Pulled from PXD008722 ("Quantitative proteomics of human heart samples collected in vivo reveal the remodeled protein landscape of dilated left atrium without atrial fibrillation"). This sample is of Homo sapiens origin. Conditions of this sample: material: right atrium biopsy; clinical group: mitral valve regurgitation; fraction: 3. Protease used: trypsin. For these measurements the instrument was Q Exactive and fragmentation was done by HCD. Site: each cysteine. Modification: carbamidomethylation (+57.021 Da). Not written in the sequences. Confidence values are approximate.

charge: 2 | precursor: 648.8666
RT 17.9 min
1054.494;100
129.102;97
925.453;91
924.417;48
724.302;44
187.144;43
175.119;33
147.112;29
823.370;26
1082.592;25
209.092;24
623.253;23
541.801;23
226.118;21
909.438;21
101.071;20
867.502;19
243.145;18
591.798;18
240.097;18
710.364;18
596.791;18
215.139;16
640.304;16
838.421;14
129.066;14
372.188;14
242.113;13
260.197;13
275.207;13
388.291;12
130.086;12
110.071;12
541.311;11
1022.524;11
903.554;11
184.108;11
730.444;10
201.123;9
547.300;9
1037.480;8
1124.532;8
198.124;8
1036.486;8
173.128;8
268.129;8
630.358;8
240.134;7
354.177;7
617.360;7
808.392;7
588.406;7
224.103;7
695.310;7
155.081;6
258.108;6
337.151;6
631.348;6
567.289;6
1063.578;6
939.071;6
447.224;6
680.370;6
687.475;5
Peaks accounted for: 147.11 (y1+ +K), 275.21 (y2+ +K), 388.29 (y3+ +L), 617.36 (y5+ +ND), 730.44 (y6+ +L), 867.50 (y7+ +H), 1082.59 (y9+ +SQ), 541.80 (y9++), 215.14 (b2+ +TL), 567.29 (b5+ +SQH), 680.37 (b6+ +L), 909.44 (b8+ +ND), 1022.52 (b9+ +L), 129.10 (y1-H2O+), 130.09 (y1-NH3+), 187.14 (a2+), 101.07 (Q immonium), 110.07 (H immonium)
Sequence: TLSQHLNDLKK, 99%
Bond coverage: 7 of 10 | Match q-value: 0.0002 | Organism: Homo sapiens | Observed mass: 1295.719 Da | Order not fixed by the main ion series: T1-L2, S3-Q4, N7-D8